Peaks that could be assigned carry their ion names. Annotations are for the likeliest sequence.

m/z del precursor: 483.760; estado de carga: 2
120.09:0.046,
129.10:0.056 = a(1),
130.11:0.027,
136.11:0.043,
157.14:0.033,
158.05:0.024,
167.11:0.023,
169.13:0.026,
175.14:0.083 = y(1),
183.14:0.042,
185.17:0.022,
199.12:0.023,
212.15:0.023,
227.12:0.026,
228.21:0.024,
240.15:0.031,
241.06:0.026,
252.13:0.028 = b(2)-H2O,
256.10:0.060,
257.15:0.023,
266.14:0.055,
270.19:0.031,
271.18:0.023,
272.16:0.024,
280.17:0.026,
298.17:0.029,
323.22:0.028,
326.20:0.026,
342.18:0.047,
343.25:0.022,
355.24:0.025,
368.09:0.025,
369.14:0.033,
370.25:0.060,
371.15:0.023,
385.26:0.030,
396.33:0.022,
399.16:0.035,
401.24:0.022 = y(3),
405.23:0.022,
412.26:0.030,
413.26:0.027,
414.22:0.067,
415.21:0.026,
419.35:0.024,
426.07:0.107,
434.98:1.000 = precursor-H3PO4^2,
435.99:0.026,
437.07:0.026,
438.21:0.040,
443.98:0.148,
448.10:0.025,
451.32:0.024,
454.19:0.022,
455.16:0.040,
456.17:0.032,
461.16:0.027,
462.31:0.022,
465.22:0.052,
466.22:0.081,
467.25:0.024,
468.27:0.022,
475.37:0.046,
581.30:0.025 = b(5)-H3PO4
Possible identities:
1. RLS[+79.9663]ELLR: more likely than not, 65%
Observed mass: 965.505 Da

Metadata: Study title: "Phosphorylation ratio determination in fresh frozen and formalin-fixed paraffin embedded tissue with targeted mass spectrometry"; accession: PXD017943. Organism: Homo sapiens. The sample: material: fresh frozen brain tissue; clinical group: normal brain. Instrument | Orbitrap Fusion Lumos. Low-resolution MS/MS; allow 0.5 m/z on fragment masses.